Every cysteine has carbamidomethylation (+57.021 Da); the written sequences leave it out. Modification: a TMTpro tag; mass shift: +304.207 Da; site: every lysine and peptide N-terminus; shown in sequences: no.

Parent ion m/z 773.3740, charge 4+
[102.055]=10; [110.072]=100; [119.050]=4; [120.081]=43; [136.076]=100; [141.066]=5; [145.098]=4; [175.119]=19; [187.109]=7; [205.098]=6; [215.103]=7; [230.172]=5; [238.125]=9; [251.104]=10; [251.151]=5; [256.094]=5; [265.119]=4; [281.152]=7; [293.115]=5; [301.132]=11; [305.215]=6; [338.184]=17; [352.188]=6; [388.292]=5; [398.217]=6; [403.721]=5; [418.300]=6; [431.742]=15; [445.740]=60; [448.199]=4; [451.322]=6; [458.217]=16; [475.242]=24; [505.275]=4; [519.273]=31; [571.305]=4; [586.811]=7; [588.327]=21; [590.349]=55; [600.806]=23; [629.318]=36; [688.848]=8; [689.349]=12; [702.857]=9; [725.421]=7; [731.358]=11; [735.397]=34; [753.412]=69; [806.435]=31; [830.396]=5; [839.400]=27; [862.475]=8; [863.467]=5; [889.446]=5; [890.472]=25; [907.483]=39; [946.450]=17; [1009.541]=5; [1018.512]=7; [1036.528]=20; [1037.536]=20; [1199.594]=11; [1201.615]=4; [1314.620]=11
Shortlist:
#1 LGDYHFYGFGTDVDYETAFIHYR [confident]
PTMs: only the fixed ones | Elemental formula: C140[13C]7H197N31[15N]2O41 | Monoisotopic mass: 3089.4520 Da | Matched intensity: 89% | Bond coverage: 20 of 22 | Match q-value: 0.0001 | Source protein: Protein sel-1 homolog 1 (Sel1l, Q9Z2G6) | Residues: 629-651 | Taxon: Mus musculus | Neutral mass: 3089.467 Da | Stretches of unproven order: G2-D3, T11-D12
Labelled peaks:
immonium E	102.055
immonium H	110.072
immonium F	120.081
immonium Y	136.076
y1	175.119
internal DV-CO	187.109
internal GF	205.098
internal DV	215.103
y3²⁺	238.125
internal IH	251.151
internal YE-CO	265.119
internal YE	293.115
internal YH	301.132
cleaved tag	305.215
y2	338.184
internal FIH	398.217
y6²⁺	403.721
b1	418.300
b5²⁺	445.740
internal YHF	448.199
y3-NH3	458.217
y3	475.242
b6²⁺	519.273
y4-NH3	571.305
y4	588.327
b3	590.349
b7²⁺	600.806
b8²⁺	629.318
b9²⁺	702.857
a4	725.421
b10²⁺	731.358
y5	735.397
b4	753.412
y6	806.435
b12-H2O²⁺	830.396
b12²⁺	839.400
a5	862.475
b5	890.472
y7	907.483
b14²⁺	946.450
a6	1009.541
y8-H2O	1018.512
y8	1036.528
b6	1037.536
y9	1199.594
y10	1314.620

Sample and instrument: The sample material stems from Mus musculus. The sample: material: medial prefrontal cortex. Enzymatic digestion was performed using trypsin. The data come from Orbitrap Fusion Lumos.